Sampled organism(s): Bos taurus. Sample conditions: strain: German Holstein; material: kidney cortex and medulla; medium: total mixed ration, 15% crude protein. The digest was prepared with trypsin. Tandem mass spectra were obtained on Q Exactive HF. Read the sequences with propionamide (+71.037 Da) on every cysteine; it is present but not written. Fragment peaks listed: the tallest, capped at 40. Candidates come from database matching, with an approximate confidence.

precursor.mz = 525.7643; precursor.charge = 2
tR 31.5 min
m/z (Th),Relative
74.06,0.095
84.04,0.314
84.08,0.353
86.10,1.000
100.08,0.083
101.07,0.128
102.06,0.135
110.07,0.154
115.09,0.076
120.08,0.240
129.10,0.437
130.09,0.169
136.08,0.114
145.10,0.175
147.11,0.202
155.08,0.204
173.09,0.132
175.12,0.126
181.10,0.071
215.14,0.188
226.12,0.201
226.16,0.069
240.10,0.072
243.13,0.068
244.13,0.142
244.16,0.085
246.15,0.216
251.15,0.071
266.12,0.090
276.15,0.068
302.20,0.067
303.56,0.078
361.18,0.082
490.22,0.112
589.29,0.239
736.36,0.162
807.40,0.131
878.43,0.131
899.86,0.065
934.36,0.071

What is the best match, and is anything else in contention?
* ATAAFVEDAR, secure

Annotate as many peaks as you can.
74.06 is imm(T), 84.04 is imm(E-H2O), 102.06 is imm(E), 120.08 is imm(F), 145.10 is a2, 155.08 is b2-H2O, 173.09 is b2, 175.12 is y1, 226.12 is b3-H2O, 244.13 is b3, 246.15 is y2, 361.18 is y3, 490.22 is y4, 589.29 is y5, 736.36 is y6, 807.40 is y7, 878.43 is y8